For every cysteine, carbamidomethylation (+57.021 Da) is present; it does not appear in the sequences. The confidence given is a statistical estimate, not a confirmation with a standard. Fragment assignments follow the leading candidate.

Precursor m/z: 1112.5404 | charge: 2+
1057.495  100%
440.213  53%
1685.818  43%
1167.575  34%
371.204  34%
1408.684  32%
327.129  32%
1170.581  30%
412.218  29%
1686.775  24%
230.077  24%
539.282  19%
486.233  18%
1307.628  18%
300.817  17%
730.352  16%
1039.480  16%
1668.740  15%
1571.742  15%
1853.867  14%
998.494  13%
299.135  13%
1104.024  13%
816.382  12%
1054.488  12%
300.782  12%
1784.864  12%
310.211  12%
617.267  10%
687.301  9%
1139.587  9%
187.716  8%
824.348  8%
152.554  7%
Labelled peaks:
y3	371.204
y4	486.233
y5	617.267
y6	730.352
y9	1057.495
y10	1170.581
y11	1307.628
y12	1408.684
y13	1571.742
y14	1685.818
y15	1784.864
b2	230.077
b3	327.129
b4	440.213
b5	539.282
b7	816.382
b9	1054.488
b10	1167.575
b16	1853.867
b18++	1039.480
y14-NH3	1668.740
a3	299.135
a4	412.218
a10	1139.587
p-NH3++	1104.024
int PLV	310.211
int PTEIMD	687.301
Suggested sequence: DNPLVNYTHLPTEIMDHSK
Posterior probability: 0.99
Chemical formula: C97H150N26O32S; Monoisotopic mass: 2223.0630 Da; Mass error: +1.5 ppm; Intensity explained: 88%; Cleavages seen: 14 of 18; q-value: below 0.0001; From protein: Sulfotransferase 1B1 (Sult1b1, P52847); Protein positions: 235-253; Order taken from the database: D1-N2, P11-E13, H17-S18

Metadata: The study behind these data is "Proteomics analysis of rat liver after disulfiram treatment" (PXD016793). Derived from Rattus norvegicus. The study asks how long-term dietary disulfiram changes the liver proteome in relation to its anti-obesity effects. Male Sprague-Dawley rats were fed standard diet alone or supplemented with a low or high dose of disulfiram for 12 weeks (8 per group). Livers were analysed by label-free proteomics. Sample conditions: strain: Sprague-Dawley; material: liver; treatment: disulfiram; dose: 100 mg/kg body weight; medium: standard diet; time: 12 weeks. enzyme=trypsin. Precursors were fragmented using HCD; instrument: Q Exactive.